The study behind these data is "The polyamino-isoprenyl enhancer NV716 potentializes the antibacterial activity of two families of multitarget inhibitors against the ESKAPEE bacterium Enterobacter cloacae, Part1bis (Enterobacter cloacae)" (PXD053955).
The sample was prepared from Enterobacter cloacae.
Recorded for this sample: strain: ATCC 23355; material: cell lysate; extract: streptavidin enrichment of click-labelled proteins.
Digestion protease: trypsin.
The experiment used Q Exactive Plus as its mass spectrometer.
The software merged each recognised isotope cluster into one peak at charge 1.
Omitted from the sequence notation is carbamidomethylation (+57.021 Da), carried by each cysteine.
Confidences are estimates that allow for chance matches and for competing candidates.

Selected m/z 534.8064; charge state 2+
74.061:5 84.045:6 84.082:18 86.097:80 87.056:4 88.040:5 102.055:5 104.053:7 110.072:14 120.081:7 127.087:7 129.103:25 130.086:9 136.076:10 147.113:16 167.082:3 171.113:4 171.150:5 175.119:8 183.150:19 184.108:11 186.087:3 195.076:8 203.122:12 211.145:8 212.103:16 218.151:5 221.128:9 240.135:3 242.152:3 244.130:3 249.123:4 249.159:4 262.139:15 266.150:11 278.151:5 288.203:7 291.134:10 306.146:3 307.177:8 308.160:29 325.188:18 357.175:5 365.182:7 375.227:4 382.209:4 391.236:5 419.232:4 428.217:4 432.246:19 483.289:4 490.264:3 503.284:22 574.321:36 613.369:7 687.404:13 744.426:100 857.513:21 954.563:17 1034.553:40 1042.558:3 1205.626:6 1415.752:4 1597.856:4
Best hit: NPLGLAAGLDK - confident, 99%
PTMs: none; Molecular formula: C47H81N13O15; Theoretical neutral mass: 1067.5975 Da; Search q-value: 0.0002; Neutral mass: 1067.598 Da; Order not fixed by the main ion series: none
Interpreted peaks: 84.082 = imm K-17 | 86.097 = imm L/I | 87.056 = a1 | 88.040 = imm D | 129.103 = y1-18 | 130.086 = y1-17 | 147.113 = y1 | 171.113 = internal-LG | 183.150 = internal-PL-28 | 184.108 = a2 | 195.076 = b2-17 | 211.145 = internal-PL | 212.103 = b2 | 242.152 = internal-GLA | 244.130 = y2-18 | 262.139 = y2 | 307.177 = b3-18 | 308.160 = b3-17 | 325.188 = b3 | 357.175 = internal-AGLD | 365.182 = b4-17 | 375.227 = y3 | 382.209 = b4 | 432.246 = y4 | 503.284 = y5 | 574.321 = y6 | 687.404 = y7 | 744.426 = y8 | 857.513 = y9 | 954.563 = y10